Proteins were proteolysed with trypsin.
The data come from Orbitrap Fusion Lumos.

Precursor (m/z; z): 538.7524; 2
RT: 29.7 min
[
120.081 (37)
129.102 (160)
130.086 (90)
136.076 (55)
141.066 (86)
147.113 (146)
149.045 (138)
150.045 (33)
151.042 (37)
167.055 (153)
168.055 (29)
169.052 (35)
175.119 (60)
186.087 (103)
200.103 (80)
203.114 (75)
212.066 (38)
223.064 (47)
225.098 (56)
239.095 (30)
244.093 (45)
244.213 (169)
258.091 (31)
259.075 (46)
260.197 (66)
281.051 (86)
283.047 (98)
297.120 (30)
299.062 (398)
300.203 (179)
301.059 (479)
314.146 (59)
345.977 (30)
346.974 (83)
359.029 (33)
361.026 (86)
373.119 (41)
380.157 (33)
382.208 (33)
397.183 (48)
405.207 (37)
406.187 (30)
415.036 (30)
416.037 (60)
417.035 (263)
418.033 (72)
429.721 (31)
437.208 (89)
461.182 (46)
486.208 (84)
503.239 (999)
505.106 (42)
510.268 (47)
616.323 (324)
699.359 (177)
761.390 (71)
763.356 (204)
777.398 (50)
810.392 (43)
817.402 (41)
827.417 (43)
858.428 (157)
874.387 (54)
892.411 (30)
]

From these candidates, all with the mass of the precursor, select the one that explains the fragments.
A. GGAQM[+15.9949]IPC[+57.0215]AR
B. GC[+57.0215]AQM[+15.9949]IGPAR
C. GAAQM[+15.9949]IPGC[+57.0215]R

GGAQM[+15.9949]IPC[+57.0215]AR, listed as A. Matching the b and y ions to the spectrum gives 8 for A, 1 for B and 2 for C.

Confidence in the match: 0.99
Fragment matches: 175.119 = y1 | 406.187 = y3 | 503.239 = y4 | 616.323 = y5 | 763.356 = y6 | 186.087 = b3 | 314.146 = b4 | 461.182 = b5 | 486.208 = y4-NH3 | 699.359 = y6-CH4SO | 827.417 = y7-CH4SO | 874.387 = y7-NH3 | 297.120 = b4-NH3 | 397.183 = b5-CH4SO | 510.268 = b6-CH4SO